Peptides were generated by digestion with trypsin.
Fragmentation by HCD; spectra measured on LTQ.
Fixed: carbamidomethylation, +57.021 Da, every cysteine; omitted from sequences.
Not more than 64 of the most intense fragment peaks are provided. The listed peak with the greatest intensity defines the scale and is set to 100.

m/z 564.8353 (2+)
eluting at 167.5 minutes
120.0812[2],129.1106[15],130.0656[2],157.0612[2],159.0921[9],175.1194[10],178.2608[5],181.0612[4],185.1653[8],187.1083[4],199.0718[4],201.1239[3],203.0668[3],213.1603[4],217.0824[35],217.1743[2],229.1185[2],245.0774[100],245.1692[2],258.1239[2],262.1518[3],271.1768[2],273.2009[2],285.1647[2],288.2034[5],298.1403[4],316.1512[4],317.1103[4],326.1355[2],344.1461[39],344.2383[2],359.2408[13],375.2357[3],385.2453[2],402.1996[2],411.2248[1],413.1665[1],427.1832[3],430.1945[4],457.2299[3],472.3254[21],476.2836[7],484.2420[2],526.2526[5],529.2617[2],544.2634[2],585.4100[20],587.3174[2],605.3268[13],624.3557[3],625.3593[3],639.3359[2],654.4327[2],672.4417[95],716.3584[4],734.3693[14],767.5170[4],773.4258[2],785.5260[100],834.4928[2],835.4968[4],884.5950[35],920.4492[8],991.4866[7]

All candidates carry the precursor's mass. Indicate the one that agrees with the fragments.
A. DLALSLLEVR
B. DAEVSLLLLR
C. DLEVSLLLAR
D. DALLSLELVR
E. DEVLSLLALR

The answer is E. b and y ions matched in the spectrum: 2 for A, 2 for B, 8 for C, 1 for D and 12 for E.

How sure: near certain, 99%
Annotated peaks: 245.0774: b2, 785.5260: y7, 672.4417: y6, 344.1461: b3, 217.0824: a2, 884.5950: y8, 472.3254: y4, 585.4100: y5, 359.2408: y3, 175.1194: y1, 185.1653: internal-VL-CO, 288.2034: y2, 526.2526: b5-H2O, 213.1603: internal-VL, 316.1512: a3, 767.5170: y7-H2O, 201.1239: internal-LS, 457.2299: b4, 326.1355: b3-H2O, 544.2634: b5, 271.1768: y2-NH3, 385.2453: internal-SLLA, 654.4327: y6-H2O, 229.1185: internal-EV, 639.3359: b6-H2O